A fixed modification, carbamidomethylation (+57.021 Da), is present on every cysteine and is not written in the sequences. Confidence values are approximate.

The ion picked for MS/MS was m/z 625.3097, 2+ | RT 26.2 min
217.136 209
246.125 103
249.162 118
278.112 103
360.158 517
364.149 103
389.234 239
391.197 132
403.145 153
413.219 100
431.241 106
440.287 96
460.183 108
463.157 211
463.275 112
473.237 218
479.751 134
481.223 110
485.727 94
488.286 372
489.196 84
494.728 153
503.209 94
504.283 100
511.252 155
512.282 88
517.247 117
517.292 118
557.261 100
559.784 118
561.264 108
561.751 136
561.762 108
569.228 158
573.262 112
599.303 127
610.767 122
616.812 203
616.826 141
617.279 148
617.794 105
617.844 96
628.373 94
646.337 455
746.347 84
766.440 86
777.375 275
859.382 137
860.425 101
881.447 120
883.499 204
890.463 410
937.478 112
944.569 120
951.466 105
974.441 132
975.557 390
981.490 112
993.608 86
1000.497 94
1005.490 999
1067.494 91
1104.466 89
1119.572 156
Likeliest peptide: MIDLMEQLEK (prob. 99%)
PTMs: none; Molecular formula: C53H92N12O18S2; Calculated mass: 1248.6094 Da; Bonds covered: 7 of 9; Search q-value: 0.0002; Observed mass: 1248.605 Da
Peak labels: {"1005.490": "y8", "360.158": "b3", "646.337": "y5", "890.463": "y7", "777.375": "y6", "389.234": "y3", "473.237": "b4", "217.136": "a2", "494.728": "y8-NH3(2+)", "517.292": "y4", "559.784": "y9(2+)", "489.196": "internal-DLME"}

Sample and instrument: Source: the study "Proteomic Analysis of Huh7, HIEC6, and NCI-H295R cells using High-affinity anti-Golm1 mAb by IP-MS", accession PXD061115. The sample derives from Homo sapiens. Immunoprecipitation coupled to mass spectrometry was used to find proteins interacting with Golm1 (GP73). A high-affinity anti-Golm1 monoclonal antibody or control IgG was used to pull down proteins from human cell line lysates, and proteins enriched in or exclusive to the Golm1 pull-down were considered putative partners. Digested with trypsin. The experiment used Bruker Daltonics timsTOF series as its mass spectrometer.